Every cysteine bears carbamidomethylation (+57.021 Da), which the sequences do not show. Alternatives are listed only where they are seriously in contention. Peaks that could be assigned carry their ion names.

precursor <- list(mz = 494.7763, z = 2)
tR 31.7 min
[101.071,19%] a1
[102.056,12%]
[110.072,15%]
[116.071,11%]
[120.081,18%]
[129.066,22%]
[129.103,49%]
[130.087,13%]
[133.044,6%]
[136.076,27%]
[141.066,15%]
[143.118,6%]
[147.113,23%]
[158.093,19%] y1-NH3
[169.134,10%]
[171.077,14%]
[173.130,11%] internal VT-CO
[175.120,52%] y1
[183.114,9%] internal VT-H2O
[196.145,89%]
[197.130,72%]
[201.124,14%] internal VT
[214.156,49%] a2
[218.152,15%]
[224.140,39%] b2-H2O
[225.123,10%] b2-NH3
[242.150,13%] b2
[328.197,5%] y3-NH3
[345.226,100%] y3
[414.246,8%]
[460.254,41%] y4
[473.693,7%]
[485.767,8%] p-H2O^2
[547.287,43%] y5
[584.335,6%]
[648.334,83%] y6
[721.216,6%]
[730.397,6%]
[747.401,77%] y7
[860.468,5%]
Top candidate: QLVTSN[+0.9840]GLR 99%
Modifications: deamidation on N6
Calculated mass: 987.5349 Da
Explained intensity: 56%
Cleavages seen: 6 of 8
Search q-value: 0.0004

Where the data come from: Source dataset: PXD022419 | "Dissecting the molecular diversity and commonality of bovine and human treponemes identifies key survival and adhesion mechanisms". Sample conditions: material: cell pellet. Cleavage enzyme: trypsin. Note that the instrument was Q Exactive.